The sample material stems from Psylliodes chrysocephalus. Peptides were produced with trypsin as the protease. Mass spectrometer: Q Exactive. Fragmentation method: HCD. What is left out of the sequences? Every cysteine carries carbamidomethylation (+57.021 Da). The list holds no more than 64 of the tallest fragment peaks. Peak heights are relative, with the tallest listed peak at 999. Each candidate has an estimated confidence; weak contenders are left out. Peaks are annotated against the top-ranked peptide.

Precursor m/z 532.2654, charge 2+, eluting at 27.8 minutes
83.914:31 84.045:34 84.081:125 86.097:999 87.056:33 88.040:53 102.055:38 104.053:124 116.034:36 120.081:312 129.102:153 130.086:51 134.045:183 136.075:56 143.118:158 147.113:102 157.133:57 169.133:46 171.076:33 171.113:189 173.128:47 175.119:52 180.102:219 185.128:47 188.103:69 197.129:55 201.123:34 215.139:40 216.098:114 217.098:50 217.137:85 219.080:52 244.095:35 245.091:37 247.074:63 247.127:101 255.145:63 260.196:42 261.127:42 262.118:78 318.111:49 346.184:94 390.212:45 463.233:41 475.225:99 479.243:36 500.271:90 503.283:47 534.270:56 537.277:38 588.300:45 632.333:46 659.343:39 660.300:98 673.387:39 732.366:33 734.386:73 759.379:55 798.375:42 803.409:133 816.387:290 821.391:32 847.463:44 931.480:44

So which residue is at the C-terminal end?
Lysine [K].

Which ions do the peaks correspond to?
* 147.113 = y1
* 390.212 = y3
* 732.366 = y6
* 803.409 = y7
* 261.127 = b2
* 129.102 = y1-H2O
* 130.086 = y1-NH3
* 197.129 = b2-CH4SO
* 84.045 = immonium E-H2O
* 84.081 = immonium K-NH3
* 86.097 = immonium L/I
* 87.056 = immonium N
* 102.055 = immonium E
* 104.053 = immonium M

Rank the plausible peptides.
1) LM[+15.9949]ANVEGWK (prob. 98%)